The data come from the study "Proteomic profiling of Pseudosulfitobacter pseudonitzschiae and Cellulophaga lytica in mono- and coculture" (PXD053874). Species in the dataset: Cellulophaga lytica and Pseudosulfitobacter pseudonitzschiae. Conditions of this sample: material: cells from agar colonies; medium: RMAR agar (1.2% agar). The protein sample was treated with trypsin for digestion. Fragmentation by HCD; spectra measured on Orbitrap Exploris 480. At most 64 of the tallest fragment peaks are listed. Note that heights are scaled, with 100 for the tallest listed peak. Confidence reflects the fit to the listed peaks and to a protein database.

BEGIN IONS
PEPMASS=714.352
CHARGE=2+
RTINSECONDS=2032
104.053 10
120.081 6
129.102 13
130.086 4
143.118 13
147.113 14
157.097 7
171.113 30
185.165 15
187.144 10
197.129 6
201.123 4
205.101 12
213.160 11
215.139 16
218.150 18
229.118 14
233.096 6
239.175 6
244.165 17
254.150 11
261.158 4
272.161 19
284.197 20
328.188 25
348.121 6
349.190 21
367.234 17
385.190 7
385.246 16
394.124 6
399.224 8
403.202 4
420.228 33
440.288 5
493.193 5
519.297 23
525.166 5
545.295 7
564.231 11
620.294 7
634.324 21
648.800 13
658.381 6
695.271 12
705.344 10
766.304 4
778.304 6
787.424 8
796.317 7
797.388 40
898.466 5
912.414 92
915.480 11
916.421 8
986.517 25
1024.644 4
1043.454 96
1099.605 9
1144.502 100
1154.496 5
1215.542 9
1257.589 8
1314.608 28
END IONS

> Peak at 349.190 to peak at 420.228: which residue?
The two peaks differ by 71.038; this matches alanine (A), residue mass 71.037.

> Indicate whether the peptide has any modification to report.
No, nothing to report.

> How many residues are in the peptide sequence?
13 amino acid residues.

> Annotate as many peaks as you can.
immonium M = 104.053; y1-H2O = 129.102; y1-NH3 = 130.086; a2 = 143.118; y1 = 147.113; b2 = 171.113; internal LT-CO = 187.144; internal LT-H2O = 197.129; y2-NH3 = 201.123; internal TM-CO = 205.101; internal LT = 215.139; y2 = 218.150; internal TM = 233.096; internal GLT-H2O = 254.150; internal GLT = 272.161; b3 = 284.197; internal TMD = 348.121; y3 = 349.190; b4-H2O = 367.234; b4 = 385.246; internal DYD = 394.124; y4-NH3 = 403.202; y4 = 420.228; internal DYDV = 493.193; y5 = 519.297; internal MDYD = 525.166; y11-H2O++ = 620.294; y6 = 634.324; y12-H2O++ = 648.800; prec-H2O++ = 705.344; y7 = 797.388; y8 = 912.414; y9 = 1043.454; y10 = 1144.502; y11 = 1257.589; y12 = 1314.608

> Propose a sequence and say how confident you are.
LGLTMDYDVAMAK
Chance of being right: 0.99
Close rivals: n/a
Probable second peptide in the scan: LDVLAQEISDVPK/2 at m/z 713.90, with b2 = 229.118; y2 = 244.165; b3 = 328.188; y5 = 545.295; y6 = 658.381; y7 = 787.424; y8 = 915.480; y9 = 986.517; y10 = 1099.605